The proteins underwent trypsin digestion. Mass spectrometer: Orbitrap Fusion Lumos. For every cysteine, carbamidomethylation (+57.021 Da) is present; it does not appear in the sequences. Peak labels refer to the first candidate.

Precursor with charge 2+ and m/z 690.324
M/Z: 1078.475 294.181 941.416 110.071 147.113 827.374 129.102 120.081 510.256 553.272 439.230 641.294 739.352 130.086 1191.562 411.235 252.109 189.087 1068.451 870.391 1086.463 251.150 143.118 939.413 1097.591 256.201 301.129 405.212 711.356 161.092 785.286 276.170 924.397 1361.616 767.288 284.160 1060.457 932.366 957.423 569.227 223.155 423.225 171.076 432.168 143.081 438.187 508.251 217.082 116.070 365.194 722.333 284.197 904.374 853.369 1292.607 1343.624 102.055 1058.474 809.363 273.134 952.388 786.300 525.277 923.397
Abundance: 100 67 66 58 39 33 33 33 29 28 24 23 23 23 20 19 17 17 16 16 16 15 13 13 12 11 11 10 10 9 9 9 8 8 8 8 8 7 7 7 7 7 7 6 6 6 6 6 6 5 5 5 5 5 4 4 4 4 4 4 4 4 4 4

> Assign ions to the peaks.
y1 147.113 | y2 294.181 | y3 423.225 | y4 510.256 | y5 641.294 | y6 827.374 | y7 941.416 | y8 1078.475 | y9 1191.562 | y10 1292.607 | b2 189.087 | b4 439.230 | b5 553.272 | b6 739.352 | b7 870.391 | b8 957.423 | b9 1086.463 | y1-18 129.102 | y1-17 130.086 | y2-18 276.170 | y3-18 405.212 | y6-18 809.363 | y7-17 924.397 | y8-18 1060.457 | b2-18 171.076 | b3-18 284.160 | b7-17 853.369 | b8-18 939.413 | b9-18 1068.451 | a2 161.092 | a4 411.235 | a5 525.277 | a6 711.356 | a9 1058.474 | SE internal 217.082 | LH-28 internal 223.155 | LH internal 251.150 | HN internal 252.109 | NW-28 internal 273.134 | NW internal 301.129 | LHN internal 365.194 | NWM internal 432.168 | HNW internal 438.187 | HNWM internal 569.227 | Imm-E 102.055 | Imm-H 110.071 | Imm-F 120.081

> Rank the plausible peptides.
STLHNWMSEFK, probability 99%

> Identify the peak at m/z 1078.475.
Assignment for m/z 1078.475: y8, i.e. the last 8 residues (HNWMSEFK), charge 1+.

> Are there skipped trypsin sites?
None.

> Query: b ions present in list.
b2, b4, b5, b6, b7, b8 and b9.